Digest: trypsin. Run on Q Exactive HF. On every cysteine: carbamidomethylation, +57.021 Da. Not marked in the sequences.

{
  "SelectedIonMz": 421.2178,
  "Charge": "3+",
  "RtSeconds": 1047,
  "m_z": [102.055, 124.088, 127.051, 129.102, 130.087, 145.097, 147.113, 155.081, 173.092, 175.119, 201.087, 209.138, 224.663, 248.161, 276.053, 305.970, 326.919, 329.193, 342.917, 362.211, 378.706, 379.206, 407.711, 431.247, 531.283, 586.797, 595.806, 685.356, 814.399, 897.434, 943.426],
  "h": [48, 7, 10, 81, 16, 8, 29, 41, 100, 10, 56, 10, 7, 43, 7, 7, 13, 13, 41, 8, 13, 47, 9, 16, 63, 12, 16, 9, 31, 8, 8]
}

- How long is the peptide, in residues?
  Peptide length = 11 residues.

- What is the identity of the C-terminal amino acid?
  K = lysine.

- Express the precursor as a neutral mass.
  1260.632 Da, calculated as (m/z − 1.00728) × 3.

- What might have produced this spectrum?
  AEAEAREKETK, probability 99%

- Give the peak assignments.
  147.113 y1 | 248.161 y2 | 431.247 y7²⁺ | 531.283 y9²⁺ | 595.806 y10²⁺ | 201.087 b2 | 129.102 y1-H2O | 130.087 y1-NH3 | 586.797 y10-H2O²⁺ | 173.092 a2 | 102.055 immonium E